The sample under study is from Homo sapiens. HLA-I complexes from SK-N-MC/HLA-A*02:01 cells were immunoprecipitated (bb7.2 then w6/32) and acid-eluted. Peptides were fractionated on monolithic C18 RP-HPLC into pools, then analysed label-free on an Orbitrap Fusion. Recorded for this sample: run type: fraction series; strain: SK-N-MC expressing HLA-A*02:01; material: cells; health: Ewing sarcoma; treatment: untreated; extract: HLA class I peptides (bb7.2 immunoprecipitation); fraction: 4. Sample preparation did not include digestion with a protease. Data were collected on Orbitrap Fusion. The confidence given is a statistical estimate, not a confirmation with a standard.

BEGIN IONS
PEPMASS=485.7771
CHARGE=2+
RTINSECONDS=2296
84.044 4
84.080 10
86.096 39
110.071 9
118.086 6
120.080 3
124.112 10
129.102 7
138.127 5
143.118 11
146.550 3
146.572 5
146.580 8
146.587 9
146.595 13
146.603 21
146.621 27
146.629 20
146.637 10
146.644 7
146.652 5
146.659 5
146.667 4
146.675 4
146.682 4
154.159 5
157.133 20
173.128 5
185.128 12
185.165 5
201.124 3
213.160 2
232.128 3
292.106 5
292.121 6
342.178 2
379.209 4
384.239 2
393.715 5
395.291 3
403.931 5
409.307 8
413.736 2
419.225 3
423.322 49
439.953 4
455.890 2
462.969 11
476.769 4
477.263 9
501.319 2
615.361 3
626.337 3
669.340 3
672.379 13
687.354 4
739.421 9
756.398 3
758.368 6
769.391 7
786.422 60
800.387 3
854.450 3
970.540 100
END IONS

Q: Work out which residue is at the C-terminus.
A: V, valine.

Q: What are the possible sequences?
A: ALNGNRINV
Reliability: very strong

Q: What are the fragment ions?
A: y1 +V (118.086); y2 +N (232.128); y4 +RI (501.319); y5 +N (615.361); y6 +G (672.379); y7 +N (786.422); y7(2+) (393.715); b2 +AL (185.128); b6 (626.337); b7 +I (739.421); y7-NH3 (769.391); a2 (157.133); precursor-H2O(2+) (476.769); precursor-NH3(2+) (477.263); precursor (970.540); immonium L/I (86.096)

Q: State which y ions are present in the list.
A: y1, y2, y4, y5, y6 and y7.

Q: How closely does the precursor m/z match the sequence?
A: The calculated value is m/z 485.7751, and the resulting error is +4.2 ppm.